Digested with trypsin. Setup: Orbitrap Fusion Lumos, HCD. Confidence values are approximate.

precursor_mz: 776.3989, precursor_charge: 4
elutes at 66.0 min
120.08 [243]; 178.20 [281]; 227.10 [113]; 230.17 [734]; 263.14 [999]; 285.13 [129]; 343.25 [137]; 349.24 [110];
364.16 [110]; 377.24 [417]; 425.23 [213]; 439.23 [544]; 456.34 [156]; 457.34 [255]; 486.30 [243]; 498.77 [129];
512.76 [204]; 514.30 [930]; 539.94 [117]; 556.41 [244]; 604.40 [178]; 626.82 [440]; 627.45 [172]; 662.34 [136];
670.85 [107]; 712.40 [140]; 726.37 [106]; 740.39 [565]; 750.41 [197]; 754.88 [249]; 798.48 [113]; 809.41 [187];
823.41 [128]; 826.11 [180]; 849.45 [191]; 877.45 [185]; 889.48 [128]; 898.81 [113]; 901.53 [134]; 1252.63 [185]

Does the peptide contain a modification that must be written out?
Affirmative: a TMT 6/10/11-plex tag on the N-terminus, a TMT 6/10/11-plex tag on K15 and oxidation on M20.

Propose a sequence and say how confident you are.
[TMT6plex]-FHPEHFLDAQGHFVK[TMT6plex]PEAFM[Oxidation]PF
Probability correct: 98%

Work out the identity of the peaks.
y2 = 263.14, b2 = 514.30, intact tag = 230.17, b4 = 740.39, b5^2 = 439.23, b8^2 = 626.82, b1 = 377.24, b11^2 = 754.88, imm. F = 120.08, a2 = 486.30, b6^2 = 512.76, b15^3 = 750.41, b18^3 = 849.45, b5 = 877.45, b8 = 1252.63, internal-FVK[TMT6plex] = 604.40, a4 = 712.40, b9^2 = 662.34, internal-HF = 285.13, b12^2 = 823.41, internal-PE = 227.10, internal-HPE = 364.16, a1 = 349.24, b10^2 = 726.37

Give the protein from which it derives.
Cytochrome P450 2D11 (Cyp2d11, P24457), residues 418 to 439 (not unique: other genes encoding it, 3).

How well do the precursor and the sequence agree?
The error is +1.2 ppm relative to the theoretical m/z of 776.3980.

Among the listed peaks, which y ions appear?
y2.